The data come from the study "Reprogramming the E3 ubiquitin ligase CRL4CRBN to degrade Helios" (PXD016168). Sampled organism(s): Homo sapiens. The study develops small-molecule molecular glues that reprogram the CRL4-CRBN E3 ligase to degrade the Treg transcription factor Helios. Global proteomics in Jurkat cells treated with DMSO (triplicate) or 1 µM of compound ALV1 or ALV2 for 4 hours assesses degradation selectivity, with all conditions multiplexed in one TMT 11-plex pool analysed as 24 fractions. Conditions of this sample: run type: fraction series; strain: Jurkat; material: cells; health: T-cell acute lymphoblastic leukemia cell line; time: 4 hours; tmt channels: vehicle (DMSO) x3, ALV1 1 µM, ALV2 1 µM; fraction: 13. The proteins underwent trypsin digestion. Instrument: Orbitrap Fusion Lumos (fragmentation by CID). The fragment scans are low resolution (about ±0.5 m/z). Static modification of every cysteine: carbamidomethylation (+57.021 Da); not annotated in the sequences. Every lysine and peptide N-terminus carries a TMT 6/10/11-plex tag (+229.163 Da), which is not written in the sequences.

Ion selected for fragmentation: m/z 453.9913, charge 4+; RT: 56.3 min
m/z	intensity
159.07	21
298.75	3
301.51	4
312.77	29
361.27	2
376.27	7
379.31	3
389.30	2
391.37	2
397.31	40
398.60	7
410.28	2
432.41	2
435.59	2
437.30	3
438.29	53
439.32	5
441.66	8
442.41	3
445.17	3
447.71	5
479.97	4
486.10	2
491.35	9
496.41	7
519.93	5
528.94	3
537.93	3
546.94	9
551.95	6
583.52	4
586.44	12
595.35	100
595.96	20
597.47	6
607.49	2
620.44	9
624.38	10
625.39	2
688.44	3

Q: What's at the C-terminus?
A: The residue is lysine (K).

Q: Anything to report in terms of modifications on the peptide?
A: No, nothing to report.

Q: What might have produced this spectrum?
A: AHWPTSFHEDK
Probability correct: 0.99
Next best: none in contention

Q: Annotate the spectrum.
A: 595.35 y8++; 438.29 b2; 397.31 y8+++; 312.77 b3++; 159.07 imm(W); 586.44 y8-H2O++; 624.38 b3; 546.94 y7++; 491.35 y2; 620.44 y3; 441.66 b9+++; 496.41 y6++; 376.27 y1; 597.47 b8++; 439.32 b2 13C; 688.44 y9++; 379.31 y4++; 528.94 b7++; 361.27 b4++; 410.28 a2; 625.39 b3 13C